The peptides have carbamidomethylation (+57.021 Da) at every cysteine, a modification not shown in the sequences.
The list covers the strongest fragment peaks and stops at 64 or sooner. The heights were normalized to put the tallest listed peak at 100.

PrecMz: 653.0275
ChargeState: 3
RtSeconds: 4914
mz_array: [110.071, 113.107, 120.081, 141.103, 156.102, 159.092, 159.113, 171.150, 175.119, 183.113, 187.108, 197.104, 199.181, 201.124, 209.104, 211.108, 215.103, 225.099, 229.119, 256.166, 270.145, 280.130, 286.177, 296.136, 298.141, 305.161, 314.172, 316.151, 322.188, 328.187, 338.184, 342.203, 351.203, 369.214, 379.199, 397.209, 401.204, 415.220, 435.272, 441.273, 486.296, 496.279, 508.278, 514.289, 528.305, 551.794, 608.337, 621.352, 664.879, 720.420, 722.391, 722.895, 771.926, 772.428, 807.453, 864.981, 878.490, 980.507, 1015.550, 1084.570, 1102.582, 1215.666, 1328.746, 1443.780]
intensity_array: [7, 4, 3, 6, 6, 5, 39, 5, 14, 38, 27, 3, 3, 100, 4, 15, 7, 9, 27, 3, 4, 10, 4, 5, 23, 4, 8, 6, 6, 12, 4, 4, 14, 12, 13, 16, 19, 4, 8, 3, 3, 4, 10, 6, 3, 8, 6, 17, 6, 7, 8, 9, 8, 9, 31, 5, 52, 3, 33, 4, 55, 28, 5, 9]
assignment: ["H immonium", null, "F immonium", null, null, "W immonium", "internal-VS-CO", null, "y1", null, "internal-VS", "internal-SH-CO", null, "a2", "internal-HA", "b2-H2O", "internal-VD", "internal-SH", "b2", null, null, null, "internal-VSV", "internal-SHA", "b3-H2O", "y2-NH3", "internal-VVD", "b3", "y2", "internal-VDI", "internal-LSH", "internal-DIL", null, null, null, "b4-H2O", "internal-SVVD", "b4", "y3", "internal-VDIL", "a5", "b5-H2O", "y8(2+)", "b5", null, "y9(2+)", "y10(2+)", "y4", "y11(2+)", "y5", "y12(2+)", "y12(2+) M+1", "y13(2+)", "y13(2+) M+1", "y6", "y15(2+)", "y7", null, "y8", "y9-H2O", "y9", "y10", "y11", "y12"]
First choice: EVSVVDILSHASVWLFR
Certainty: 0.99
Monoisotopic mass: 1956.0469 Da | Share of listed intensity explained: 85% | Cleavages seen: 15 of 16 | Protein: UDP-glucuronosyltransferase 1A3 (UGT1A3, P35503) | Residues: 242-258 | Taxon: Homo sapiens | Order taken from the database: E1-V2

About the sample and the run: Material from Homo sapiens was analysed. Conditions of this sample: clinical group: histologically normal; time: adult; material: liver; extract: SDS-PAGE gel protein fractionation; method: gel fractionation, LTQ Orbitrap Elite; fraction: 11. Protein digestion was performed with trypsin. Method used for fragmentation: HCD.